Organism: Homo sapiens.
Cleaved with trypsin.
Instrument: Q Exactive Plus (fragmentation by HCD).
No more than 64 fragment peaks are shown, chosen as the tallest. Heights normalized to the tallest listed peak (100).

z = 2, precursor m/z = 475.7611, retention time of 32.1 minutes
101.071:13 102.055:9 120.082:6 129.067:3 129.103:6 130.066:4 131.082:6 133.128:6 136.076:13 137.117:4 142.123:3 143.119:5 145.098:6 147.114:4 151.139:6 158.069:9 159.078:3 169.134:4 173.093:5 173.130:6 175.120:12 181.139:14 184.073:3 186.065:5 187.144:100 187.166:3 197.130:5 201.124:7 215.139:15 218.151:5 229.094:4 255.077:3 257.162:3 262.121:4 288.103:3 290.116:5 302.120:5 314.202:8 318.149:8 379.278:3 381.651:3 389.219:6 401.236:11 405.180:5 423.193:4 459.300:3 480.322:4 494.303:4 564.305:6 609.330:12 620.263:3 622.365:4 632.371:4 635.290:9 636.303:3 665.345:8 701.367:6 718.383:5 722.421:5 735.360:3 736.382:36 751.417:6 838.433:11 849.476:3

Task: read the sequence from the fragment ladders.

Precursor neutral mass is 949.508 Da (m/z 475.7611, charge state 2+).

y fragments, read from the C-terminus, starting with one water and one proton (19.018):
y1 151.139: +132.121 = K(+4.03)
y2 314.202: +163.063 = Y
y3 401.236: +87.034 = S
y4 564.305: +163.069 = Y
y5 665.345: +101.040 = T
y6 736.382: +71.037 = A
y7 849.476: +113.094 = L/I
Delta mass, final y ion to intact peptide (MH+): 101.04 = T

The matching sequence is TLATYSYK[Label:2H(4)], which has a calculated mass of 949.506 Da. These steps cannot tell L from I.

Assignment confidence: 0.99
Peaks accounted for:
187.14: a2
736.38: y6
215.14: b2
136.08: Imm-Y
401.24: y3
665.35: y5
314.20: y2
564.31: y4
151.14: y1
133.13: y1-H2O
145.10: internal-AT-CO
718.38: y6-H2O
197.13: b2-H2O
173.09: internal-AT
849.48: y7